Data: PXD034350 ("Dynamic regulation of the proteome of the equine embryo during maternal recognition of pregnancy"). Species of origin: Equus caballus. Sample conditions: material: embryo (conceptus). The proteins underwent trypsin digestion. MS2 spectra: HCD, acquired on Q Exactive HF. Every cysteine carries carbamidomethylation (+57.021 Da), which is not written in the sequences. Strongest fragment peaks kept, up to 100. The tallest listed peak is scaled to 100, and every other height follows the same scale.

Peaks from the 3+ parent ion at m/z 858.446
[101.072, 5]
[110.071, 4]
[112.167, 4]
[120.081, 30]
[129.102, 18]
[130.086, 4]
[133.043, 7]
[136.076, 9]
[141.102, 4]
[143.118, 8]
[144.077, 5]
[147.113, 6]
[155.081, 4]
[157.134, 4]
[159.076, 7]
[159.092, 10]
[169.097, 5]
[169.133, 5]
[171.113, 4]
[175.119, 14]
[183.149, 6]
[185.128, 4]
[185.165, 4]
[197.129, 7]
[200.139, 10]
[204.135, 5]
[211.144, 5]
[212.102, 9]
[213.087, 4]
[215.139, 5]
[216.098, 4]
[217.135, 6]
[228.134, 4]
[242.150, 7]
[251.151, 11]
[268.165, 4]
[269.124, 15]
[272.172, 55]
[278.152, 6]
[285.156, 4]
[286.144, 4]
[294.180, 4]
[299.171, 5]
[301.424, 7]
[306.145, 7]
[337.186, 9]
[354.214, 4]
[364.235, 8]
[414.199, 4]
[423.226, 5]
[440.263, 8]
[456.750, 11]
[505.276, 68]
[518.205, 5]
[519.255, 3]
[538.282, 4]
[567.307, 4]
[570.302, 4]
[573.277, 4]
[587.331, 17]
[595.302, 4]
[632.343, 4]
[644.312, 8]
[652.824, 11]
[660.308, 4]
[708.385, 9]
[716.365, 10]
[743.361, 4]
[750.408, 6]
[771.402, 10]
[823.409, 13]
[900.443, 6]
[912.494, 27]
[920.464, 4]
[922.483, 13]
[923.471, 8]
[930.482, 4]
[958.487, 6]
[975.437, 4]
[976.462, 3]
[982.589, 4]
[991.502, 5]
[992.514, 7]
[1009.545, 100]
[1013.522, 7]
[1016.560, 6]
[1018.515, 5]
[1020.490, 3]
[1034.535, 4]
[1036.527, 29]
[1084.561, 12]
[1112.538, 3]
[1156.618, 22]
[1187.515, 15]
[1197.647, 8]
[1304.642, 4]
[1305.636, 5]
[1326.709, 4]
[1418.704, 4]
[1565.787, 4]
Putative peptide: no reliable match
Observed mass: 2572.316 Da